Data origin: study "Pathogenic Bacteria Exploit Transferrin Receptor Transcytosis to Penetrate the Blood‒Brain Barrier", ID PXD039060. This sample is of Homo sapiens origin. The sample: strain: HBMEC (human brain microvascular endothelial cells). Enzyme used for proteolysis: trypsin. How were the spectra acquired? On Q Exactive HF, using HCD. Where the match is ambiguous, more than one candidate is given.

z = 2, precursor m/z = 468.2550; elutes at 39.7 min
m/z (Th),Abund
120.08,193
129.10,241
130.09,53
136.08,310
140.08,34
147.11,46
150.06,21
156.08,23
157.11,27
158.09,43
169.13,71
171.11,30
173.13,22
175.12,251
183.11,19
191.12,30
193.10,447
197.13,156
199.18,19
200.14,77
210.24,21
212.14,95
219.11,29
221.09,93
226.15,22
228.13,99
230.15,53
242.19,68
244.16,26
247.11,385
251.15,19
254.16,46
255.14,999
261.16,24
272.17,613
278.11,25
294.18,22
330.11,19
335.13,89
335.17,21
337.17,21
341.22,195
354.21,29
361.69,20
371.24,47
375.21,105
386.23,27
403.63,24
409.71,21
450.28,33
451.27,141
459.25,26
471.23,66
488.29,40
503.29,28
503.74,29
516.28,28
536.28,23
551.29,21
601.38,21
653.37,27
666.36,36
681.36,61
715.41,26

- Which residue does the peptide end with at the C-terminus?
  Methionine, written M.

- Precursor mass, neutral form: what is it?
  934.495 Da, obtained as 2 × (m/z − 1.00728).

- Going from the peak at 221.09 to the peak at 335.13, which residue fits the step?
  The step is 114.04; asparagine (N) has residue mass 114.04 and matches it.

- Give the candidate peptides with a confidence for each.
  GYNLLKPM (near certain, 99%)

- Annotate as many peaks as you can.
  y1 +M 150.06; y2 +P 247.11; y3 +K 375.21; y4 +L 488.29; y5 +L 601.38; y6 +N 715.41; b2 +GY 221.09; b3 +N 335.13; a2 193.10; internal-NLL 341.22; immonium Y 136.08

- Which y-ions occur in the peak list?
  y1, y2, y3, y4, y5 and y6.

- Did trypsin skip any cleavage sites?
  None were missed.

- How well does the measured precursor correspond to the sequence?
  Calc. m/z 468.2546, error +0.9 ppm.